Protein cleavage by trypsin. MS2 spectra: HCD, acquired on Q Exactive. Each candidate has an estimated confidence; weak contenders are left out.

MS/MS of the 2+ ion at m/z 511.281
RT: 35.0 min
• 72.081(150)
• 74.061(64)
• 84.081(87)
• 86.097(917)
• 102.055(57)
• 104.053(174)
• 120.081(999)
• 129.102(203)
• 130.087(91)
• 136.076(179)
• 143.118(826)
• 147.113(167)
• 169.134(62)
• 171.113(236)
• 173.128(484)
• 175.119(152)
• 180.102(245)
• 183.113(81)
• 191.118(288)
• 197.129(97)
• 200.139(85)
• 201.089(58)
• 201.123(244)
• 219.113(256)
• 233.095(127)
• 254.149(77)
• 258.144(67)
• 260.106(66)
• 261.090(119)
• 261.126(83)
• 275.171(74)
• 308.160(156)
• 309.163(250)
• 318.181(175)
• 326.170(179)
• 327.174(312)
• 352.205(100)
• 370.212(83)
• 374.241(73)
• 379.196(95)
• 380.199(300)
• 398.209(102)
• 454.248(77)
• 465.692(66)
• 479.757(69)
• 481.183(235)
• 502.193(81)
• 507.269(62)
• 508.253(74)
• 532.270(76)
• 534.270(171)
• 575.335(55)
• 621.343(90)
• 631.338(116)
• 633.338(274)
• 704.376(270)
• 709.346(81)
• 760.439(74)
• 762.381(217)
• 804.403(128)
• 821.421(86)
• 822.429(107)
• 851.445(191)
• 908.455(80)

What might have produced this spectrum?
1. GIFAVC(+57.02)VQK [90%]

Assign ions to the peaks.
- imm(V), 72.081
- imm(K-NH3), 84.081
- imm(L/I), 86.097
- imm(F), 120.081
- y1-H2O, 129.102
- y1-NH3, 130.087
- a2, 143.118
- y1, 147.113
- b2, 171.113
- int. FA-CO, 191.118
- int. FA, 219.113
- y2-NH3, 258.144
- int. VC(+57.02), 260.106
- y2, 275.171
- b3, 318.181
- y3, 374.241
- y4, 534.270
- y5, 633.338
- y6, 704.376
- y7, 851.445